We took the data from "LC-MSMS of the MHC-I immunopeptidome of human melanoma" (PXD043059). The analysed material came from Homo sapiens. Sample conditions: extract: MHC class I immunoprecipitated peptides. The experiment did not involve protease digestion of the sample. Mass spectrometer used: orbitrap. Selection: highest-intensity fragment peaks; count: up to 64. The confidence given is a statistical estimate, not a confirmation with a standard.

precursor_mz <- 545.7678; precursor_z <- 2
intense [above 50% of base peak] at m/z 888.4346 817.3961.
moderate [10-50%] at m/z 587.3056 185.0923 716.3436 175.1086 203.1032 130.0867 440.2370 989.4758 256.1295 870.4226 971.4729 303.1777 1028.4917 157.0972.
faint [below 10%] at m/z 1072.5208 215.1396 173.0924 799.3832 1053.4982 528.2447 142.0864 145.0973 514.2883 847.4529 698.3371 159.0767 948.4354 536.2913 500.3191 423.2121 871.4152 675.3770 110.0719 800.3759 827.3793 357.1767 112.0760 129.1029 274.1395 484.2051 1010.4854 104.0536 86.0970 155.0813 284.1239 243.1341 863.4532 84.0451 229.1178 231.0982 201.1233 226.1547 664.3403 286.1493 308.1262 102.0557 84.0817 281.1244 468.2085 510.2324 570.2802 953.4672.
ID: TTATEFHQR
Confidence: 0.99
PTMs: none | Calculated monoisotopic mass: 1089.5203 Da | Precursor error: +0.7 ppm | Intensity explained: 74% | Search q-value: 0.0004 | Species: Homo sapiens
Fragment ions: 84.0451 [imm(E-H2O)], 102.0557 [imm(E)], 110.0719 [imm(H)], 145.0973 [int(TA-CO)], 155.0813 [int(TA-H2O)], 173.0924 [int(TA)], 175.1086 [a2], 185.0923 [b2-H2O], 203.1032 [b2], 231.0982 [int(TE)], 256.1295 [b3-H2O], 274.1395 [b3], 286.1493 [y2-NH3], 303.1777 [y2], 357.1767 [b4-H2O], 423.2121 [y3-NH3], 440.2370 [y3], 570.2802 [y4-NH3], 587.3056 [y4], 698.3371 [y5-H2O], 716.3436 [y5], 799.3832 [y6-H2O], 800.3759 [y6-NH3], 817.3961 [y6], 870.4226 [y7-H2O], 871.4152 [y7-NH3], 888.4346 [y7], 971.4729 [y8-H2O], 989.4758 [y8]